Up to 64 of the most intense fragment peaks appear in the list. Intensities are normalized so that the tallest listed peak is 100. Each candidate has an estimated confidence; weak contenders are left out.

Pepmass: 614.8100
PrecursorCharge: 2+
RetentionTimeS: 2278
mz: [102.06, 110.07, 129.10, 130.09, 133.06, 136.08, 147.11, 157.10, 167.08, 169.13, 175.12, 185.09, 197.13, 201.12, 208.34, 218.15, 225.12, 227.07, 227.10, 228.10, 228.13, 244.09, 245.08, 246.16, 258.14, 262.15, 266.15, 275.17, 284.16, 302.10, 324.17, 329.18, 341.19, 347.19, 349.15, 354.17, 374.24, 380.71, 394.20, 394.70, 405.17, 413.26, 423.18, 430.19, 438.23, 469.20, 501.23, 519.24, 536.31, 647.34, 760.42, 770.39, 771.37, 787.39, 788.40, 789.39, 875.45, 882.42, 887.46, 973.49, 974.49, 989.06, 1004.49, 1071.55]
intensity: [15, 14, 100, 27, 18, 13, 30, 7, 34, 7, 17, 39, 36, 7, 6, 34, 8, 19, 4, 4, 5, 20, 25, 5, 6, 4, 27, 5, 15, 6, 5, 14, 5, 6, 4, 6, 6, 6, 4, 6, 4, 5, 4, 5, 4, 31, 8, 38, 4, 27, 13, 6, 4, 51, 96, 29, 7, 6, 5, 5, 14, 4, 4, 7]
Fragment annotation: 102.06 [immonium E]; 129.10 [y1-18]; 130.09 [y1-17]; 147.11 [y1]; 197.13 [a2]; 201.12 [y2-17]; 218.15 [y2]; 225.12 [b2]; 302.10 [int. GDE]; 324.17 [y6(2+)]; 329.18 [y3-18]; 347.19 [y3]; 354.17 [b3]; 380.71 [y7(2+)]; 430.19 [int. KGDE]; 438.23 [y8(2+)]; 469.20 [b4]; 501.23 [y5-18]; 519.24 [y5]; 647.34 [y6]; 760.42 [y7]; 875.45 [y8]; 882.42 [b8]; 1004.49 [y9]
Hits: {"[-17.0265]-QIEDLKGDEAK": "strong"}
Formula: C52H85N13O21 | Calculated mass: 1227.5983 Da | Error: +5.8 ppm | Matched intensity: 44% | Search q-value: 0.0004 | Protein: Cingulin-like protein 1 (CGNL1, Q0VF96) | Location: 851-861 | Precursor neutral mass: 1227.605 Da

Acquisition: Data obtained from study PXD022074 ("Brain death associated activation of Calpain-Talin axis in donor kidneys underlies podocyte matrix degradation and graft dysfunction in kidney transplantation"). The sample was taken from Homo sapiens. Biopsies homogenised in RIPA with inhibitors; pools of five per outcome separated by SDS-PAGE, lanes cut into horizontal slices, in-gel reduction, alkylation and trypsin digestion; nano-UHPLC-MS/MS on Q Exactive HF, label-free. Conditions of this sample: run type: fraction series; material: kidney cortex biopsy, pooled; fraction: gel slice 06. Digestion was done with trypsin. MS/MS acquired on Q Exactive HF.